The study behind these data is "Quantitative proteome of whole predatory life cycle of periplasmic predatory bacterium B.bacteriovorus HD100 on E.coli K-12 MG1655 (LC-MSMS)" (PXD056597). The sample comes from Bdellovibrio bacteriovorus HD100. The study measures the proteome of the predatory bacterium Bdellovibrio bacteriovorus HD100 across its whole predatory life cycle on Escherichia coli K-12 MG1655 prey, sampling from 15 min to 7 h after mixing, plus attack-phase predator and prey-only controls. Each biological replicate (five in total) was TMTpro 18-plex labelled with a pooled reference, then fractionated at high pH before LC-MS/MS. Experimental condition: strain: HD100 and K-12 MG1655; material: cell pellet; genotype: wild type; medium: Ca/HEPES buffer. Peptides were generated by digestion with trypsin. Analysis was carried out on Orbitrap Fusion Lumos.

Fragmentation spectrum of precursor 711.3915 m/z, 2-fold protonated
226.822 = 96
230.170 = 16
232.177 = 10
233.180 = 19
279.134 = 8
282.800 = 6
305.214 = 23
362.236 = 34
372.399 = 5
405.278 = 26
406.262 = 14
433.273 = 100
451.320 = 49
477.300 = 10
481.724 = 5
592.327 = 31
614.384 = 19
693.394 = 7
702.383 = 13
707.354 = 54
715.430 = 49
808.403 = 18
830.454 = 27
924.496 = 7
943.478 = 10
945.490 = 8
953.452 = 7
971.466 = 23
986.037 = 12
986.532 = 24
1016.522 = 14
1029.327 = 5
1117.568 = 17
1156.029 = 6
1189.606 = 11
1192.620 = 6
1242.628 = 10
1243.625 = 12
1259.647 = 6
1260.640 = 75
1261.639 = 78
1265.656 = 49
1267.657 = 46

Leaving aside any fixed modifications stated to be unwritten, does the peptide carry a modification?
Yes. The peptide carries the following: a TMTpro tag on the N-terminus and a TMTpro tag on K7.

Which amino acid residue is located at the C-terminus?
K = lysine.

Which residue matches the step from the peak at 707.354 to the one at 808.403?
gap=101.049; residue=threonine (T); residue mass=101.048

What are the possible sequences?
[TMTpro]-TADDTYK[TMTpro]
Match confidence: firm
Competing matches: none

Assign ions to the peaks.
305.214 [whole tag], 406.262 [b1], 451.320 [y1], 477.300 [b2], 592.327 [b3], 614.384 [y2], 702.383 [precursor-H2O^2], 707.354 [b4], 715.430 [y3], 808.403 [b5], 830.454 [y4], 945.490 [y5], 953.452 [b6-H2O], 971.466 [b6], 1016.522 [y6]

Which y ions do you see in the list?
y1, y2, y3, y4, y5 and y6.

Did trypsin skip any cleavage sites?
The peptide contains none.

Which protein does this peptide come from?
Lipoprotein (Bd3268, Q6MI99), residues 78 to 84.